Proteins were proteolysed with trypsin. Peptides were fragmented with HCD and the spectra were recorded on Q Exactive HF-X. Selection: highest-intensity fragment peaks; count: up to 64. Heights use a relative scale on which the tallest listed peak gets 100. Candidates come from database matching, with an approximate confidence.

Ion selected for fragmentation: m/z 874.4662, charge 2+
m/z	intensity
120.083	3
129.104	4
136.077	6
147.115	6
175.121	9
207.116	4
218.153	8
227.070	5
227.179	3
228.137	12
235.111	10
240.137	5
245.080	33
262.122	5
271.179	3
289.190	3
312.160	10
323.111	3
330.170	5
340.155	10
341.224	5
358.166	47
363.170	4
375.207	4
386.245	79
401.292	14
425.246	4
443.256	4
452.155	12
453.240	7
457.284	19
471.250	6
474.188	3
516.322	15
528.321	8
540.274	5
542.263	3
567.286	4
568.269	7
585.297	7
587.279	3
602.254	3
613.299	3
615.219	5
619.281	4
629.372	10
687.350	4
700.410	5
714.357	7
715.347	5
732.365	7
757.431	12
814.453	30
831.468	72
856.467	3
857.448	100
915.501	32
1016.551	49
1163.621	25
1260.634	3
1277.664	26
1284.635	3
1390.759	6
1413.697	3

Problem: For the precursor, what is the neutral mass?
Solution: 1746.918 Da, calculated as (m/z − 1.00728) × 2.

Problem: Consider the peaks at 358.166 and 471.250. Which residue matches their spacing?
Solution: Observed difference: 113.084. Matching residue: leucine or isoleucine (L/I). Residue mass: 113.084.

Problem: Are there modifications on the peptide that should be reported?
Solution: The answer is no.

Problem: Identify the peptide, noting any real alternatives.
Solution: EDILNFTTGGATAAPAAK
Confidence in the match: very likely, 90%
Also possible: none

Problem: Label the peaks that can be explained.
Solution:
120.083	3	imm(F)
129.104	4	y1-H2O
136.077	6	unassigned
147.115	6	y1
175.121	9	unassigned
207.116	4	unassigned
218.153	8	y2
227.070	5	b2-H2O
227.179	3	int. IL
228.137	12	int. LN
235.111	10	unassigned
240.137	5	int. AAP
245.080	33	b2
262.122	5	int. NF
271.179	3	y3-H2O
289.190	3	y3
312.160	10	unassigned
323.111	3	unassigned
330.170	5	a3
340.155	10	b3-H2O
341.224	5	int. ILN
358.166	47	b3
363.170	4	int. NFT
375.207	4	int. LNF
386.245	79	y4
401.292	14	unassigned
425.246	4	unassigned
443.256	4	a4
452.155	12	unassigned
453.240	7	b4-H2O
457.284	19	y5
471.250	6	b4
474.188	3	unassigned
516.322	15	unassigned
528.321	8	y6
540.274	5	unassigned
542.263	3	unassigned
567.286	4	b5-H2O
568.269	7	b5-NH3
585.297	7	b5
587.279	3	unassigned
602.254	3	unassigned
613.299	3	unassigned
615.219	5	unassigned
619.281	4	unassigned
629.372	10	y7
687.350	4	unassigned
700.410	5	y8
714.357	7	b6-H2O
715.347	5	unassigned
732.365	7	b6
757.431	12	y9
814.453	30	y10
831.468	72	unassigned
856.467	3	unassigned
857.448	100	unassigned
915.501	32	y11
1016.551	49	y12
1163.621	25	y13
1260.634	3	y14-NH3
1277.664	26	y14
1284.635	3	unassigned
1390.759	6	y15
1413.697	3	unassigned

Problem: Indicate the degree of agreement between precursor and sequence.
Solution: The m/z calculates to 874.4467, so the error is +22.3 ppm.

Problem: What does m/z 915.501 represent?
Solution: m/z 915.501 is identified as y11, representing the last 11 residues (TGGATAAPAAK), charge 1+.